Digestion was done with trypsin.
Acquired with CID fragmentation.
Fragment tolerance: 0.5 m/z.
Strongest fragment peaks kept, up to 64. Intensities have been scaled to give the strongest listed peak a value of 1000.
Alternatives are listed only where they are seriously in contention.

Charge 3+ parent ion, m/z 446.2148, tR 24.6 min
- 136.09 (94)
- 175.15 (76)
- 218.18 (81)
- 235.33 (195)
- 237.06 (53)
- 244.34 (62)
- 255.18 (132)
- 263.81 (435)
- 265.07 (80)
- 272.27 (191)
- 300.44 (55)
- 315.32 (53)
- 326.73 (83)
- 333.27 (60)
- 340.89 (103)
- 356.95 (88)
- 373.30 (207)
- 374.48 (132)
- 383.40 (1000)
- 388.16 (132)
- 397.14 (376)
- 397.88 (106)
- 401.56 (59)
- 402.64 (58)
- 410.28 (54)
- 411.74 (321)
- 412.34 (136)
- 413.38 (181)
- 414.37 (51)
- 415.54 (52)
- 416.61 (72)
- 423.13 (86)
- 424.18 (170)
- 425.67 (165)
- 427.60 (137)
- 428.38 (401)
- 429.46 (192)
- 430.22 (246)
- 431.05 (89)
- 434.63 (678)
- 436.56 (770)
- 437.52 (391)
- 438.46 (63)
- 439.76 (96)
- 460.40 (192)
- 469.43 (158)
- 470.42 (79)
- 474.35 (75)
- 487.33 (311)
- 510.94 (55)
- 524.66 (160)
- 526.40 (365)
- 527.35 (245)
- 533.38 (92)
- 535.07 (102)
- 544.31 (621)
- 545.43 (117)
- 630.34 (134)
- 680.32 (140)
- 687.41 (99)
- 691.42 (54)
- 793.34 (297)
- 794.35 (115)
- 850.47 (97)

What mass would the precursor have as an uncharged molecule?
Multiplying (m/z − 1.00728) by 3 gives a neutral mass of 1335.623 Da.

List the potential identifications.
1. YSHEYLGNTPR | 0.99

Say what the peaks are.
175.15 (y1), 272.27 (y2), 373.30 (y3), 487.33 (y4), 244.34 (y4(2+)), 544.31 (y5), 388.16 (b3), 680.32 (b5), 340.89 (b5(2+)), 793.34 (b6), 397.14 (b6(2+)), 850.47 (b7), 425.67 (b7(2+)), 533.38 (b9(2+)), 255.18 (y2-NH3), 263.81 (y5-H2O(2+)), 136.09 (imm Y), 545.43 (y5 M+1), 794.35 (b6 M+1)

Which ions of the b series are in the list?
b3, b5, b6, b7 and b9.